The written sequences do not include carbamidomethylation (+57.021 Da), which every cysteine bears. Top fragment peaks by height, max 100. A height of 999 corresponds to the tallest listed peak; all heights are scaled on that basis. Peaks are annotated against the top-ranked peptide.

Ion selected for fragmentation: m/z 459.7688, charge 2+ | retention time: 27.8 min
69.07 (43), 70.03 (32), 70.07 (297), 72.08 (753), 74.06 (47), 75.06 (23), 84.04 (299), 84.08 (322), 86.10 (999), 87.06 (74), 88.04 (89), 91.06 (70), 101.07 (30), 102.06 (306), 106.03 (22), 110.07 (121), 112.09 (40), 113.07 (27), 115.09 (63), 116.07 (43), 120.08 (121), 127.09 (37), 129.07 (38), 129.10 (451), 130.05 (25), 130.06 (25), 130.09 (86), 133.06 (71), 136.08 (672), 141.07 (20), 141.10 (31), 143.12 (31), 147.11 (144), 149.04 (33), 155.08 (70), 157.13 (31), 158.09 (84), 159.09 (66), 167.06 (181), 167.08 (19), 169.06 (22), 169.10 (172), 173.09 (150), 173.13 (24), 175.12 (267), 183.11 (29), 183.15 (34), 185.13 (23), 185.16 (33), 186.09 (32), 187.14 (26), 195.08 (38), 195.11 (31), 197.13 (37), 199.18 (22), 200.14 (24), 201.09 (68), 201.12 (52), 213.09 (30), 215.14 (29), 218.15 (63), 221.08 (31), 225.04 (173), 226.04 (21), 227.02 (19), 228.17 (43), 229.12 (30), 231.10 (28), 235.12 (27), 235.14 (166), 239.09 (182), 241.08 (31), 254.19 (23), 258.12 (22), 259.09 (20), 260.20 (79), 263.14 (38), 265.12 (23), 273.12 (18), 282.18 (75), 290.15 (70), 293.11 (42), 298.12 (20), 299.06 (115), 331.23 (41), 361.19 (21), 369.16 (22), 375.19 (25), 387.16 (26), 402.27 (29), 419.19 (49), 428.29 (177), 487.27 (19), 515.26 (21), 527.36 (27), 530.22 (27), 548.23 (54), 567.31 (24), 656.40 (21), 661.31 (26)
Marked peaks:
86.10: imm. L/I
72.08: imm. V
136.08: imm. Y
129.10: y1-H2O
84.08: imm. K-NH3
102.06: imm. E
84.04: imm. E-H2O
70.07: imm. P
428.29: y4
235.14: a2
147.11: y1
130.09: y1-NH3
260.20: y2
282.18: PAI internal
331.23: y3
263.14: b2
527.36: y5
656.40: y6
Putative IDs: {"VYEVPAIK": "50%", "VYEVPALK": "50%"}
Mass alone cannot separate the I and L versions.

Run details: Digest: trypsin. Spectra were acquired by HCD fragmentation.